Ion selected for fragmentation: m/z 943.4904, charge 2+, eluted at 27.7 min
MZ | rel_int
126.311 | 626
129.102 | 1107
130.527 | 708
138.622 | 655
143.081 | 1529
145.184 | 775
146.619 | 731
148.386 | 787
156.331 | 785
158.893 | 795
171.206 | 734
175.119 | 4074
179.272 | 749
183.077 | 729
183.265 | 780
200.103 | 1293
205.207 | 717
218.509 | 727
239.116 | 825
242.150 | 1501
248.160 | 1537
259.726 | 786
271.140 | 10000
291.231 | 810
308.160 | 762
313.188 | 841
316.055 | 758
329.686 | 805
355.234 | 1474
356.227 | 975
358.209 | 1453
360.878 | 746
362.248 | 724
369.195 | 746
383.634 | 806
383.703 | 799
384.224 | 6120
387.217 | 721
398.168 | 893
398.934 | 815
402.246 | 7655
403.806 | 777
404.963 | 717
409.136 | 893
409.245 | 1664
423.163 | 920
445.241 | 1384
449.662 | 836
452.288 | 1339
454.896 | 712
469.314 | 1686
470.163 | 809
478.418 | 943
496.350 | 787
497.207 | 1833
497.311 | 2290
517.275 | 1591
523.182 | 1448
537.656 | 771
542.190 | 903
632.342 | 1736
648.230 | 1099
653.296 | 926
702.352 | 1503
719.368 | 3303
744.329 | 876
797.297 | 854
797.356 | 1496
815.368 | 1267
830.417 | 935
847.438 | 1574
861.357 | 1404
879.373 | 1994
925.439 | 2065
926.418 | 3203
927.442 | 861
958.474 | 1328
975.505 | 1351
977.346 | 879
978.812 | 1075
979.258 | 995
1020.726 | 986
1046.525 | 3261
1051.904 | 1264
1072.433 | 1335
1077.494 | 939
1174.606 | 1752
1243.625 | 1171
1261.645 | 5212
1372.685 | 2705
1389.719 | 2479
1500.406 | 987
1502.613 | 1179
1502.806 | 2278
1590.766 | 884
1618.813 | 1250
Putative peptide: AAQLLQSQAQQSGAQQTK
Confidence: high, 99%
Modifications: none
Molecular formula: C77H132N26O29
Mass error: +0.5 ppm
Share of listed intensity explained: 29%
Precursor neutral mass: 1884.966 Da
What each peak is: {"y1-H2O": 129.102, "b2": 143.081, "y2": 248.160, "b3": 271.140, "int AQL": 313.188, "int QLL": 355.234, "a4": 356.227, "y3-H2O": 358.209, "b4": 384.224, "a5": 469.314, "b5": 497.311, "y6": 632.342, "y7-NH3": 702.352, "y7": 719.368, "y8": 847.438, "y10": 1046.525}

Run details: Material from Homo sapiens was analysed. Conditions of this sample: clinical group: histologically normal; time: fetal; material: gut; extract: basic reversed-phase peptide fractionation; method: basic reversed-phase fractionation, LTQ Orbitrap Elite; fraction: 05. Dissociation method: HCD.